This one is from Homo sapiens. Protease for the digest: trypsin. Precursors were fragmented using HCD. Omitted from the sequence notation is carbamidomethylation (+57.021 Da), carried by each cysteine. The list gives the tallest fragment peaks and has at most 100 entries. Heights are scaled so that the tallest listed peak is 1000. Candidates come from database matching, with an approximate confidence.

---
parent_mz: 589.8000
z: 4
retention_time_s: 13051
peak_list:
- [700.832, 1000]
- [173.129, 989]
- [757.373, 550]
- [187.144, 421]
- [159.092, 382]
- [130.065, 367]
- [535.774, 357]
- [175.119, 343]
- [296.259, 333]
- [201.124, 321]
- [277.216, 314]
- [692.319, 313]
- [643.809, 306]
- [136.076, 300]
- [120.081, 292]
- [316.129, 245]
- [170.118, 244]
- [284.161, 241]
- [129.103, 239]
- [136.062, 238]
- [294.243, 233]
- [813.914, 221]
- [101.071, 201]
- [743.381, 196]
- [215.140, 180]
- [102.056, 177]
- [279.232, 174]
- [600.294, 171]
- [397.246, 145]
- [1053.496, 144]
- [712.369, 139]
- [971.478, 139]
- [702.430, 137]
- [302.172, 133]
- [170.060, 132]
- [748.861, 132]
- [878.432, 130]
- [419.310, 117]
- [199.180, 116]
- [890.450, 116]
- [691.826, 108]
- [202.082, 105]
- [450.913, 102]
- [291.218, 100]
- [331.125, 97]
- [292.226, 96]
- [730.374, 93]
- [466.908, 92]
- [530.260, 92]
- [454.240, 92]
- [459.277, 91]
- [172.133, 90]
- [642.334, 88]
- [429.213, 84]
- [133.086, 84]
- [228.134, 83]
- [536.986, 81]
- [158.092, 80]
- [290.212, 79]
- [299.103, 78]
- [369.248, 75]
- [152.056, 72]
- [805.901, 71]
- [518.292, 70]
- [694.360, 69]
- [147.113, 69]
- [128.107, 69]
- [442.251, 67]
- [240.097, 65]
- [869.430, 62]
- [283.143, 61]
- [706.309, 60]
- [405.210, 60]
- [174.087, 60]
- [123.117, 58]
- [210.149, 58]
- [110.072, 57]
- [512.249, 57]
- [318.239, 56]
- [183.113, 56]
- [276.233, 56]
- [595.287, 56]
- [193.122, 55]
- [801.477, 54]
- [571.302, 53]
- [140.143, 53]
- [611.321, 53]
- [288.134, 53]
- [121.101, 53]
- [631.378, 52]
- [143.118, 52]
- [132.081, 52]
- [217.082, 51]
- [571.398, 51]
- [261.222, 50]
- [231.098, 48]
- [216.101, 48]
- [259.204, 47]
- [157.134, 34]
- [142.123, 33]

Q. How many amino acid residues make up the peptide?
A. The peptide has 19 residues.

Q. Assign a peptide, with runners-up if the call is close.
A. TVTIWEIINSEYFTAEQRR
Confidence: fairly high
Lower-ranked matches: none

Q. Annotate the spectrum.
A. y1 at 175.119 | y3 at 459.277 | y7^2 at 454.240 | y8^2 at 535.774 | y9^2 at 600.294 | y10^2 at 643.809 | y11^2 at 700.832 | y12^2 at 757.373 | y13^2 at 813.914 | y14^2 at 878.432 | y15^2 at 971.478 | b2 at 201.124 | b3 at 302.172 | b6 at 730.374 | y1-NH3 at 158.092 | y3-NH3 at 442.251 | y4-NH3 at 571.302 | y5-NH3 at 642.334 | y6-NH3 at 743.381 | y7-NH3 at 890.450 | y11-H2O^2 at 691.826 | y11-NH3^2 at 692.319 | y12-NH3^2 at 748.861 | y14-H2O^2 at 869.430 | b2-H2O at 183.113 | b3-H2O at 284.161 | b4-H2O at 397.246 | b6-H2O at 712.369 | a2 at 173.129 | internal NS-CO at 174.087 | internal TI-CO at 187.144 | internal NS at 202.082 | internal TI at 215.140 | internal SE at 217.082 | internal IN at 228.134 | internal WE-CO at 288.134 | internal WE at 316.129 | internal NSE at 331.125 | internal IWE at 429.213 | internal TIWE at 530.260 | imm Q at 101.071 | imm E at 102.056 | imm F at 120.081 | imm Y at 136.076 | imm W at 159.092

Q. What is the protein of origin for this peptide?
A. Plectin (PLEC, Q15149), residues 3058 to 3076.

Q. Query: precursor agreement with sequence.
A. The calculated m/z equals 589.8038; accordingly, the error equals -6.4 ppm.

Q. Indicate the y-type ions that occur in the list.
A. y1, y3, y7, y8, y9, y10, y11, y12, y13, y14 and y15.